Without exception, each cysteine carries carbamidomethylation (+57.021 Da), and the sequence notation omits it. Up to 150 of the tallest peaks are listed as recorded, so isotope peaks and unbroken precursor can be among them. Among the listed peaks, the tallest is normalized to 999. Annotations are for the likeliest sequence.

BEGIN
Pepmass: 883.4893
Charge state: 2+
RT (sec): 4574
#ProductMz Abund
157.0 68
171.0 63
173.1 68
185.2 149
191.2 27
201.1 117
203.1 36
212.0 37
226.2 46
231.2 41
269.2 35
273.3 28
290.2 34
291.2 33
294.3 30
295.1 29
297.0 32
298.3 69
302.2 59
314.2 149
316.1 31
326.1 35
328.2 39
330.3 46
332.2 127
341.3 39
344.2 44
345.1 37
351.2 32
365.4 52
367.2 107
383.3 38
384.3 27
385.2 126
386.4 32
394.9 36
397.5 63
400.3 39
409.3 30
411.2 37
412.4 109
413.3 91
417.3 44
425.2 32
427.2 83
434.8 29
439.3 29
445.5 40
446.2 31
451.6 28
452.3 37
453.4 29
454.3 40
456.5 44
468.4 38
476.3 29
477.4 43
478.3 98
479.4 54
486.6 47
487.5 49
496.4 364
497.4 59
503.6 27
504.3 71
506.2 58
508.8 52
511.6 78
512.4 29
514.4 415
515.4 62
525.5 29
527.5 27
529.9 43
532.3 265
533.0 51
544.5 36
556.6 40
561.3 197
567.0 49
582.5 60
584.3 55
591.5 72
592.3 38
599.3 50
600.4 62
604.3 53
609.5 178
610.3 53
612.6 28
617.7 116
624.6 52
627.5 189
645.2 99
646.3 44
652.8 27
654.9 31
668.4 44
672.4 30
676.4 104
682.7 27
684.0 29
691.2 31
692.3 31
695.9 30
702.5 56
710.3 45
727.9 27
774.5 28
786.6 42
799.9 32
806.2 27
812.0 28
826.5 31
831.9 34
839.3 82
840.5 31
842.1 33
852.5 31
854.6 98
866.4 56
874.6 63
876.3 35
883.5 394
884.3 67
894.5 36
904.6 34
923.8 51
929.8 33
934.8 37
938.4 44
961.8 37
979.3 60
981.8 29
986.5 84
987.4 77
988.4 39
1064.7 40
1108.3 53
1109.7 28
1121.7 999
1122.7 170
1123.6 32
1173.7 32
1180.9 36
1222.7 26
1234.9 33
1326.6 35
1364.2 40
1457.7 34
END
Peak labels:
- a2, 173.1
- b2, 201.1
- b3, 302.2
- b4-H2O, 385.2
- b4-H2O M+1, 386.4
- y4, 412.4
- b5-H2O, 514.4
- b5-H2O M+1, 515.4
- b5, 532.3
- y11++, 561.3
- b6-H2O, 627.5
- b6, 645.2
- b6 M+1, 646.3
- y8, 854.6
- b9-H2O, 894.5
- y11, 1121.7
- y11 M+1, 1122.7
Putative peptide: SLTTEIPGITELVGHAK
Match probability: 0.99
Molecular formula: C78H132N20O26; Theoretical neutral mass: 1764.9622 Da; Precursor mass error: +1.1 ppm; Bond coverage: 6 of 16; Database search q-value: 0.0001

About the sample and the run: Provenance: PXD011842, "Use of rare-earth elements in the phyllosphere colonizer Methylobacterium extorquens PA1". The sample analysed here came from Methylorubrum extorquens PA1. Sample conditions: strain: PA1; material: bacterial cells. Digest: trypsin. Spectra from Orbitrap Fusion, fragmentation method HCD. The fragment scans are low resolution (about ±0.5 m/z).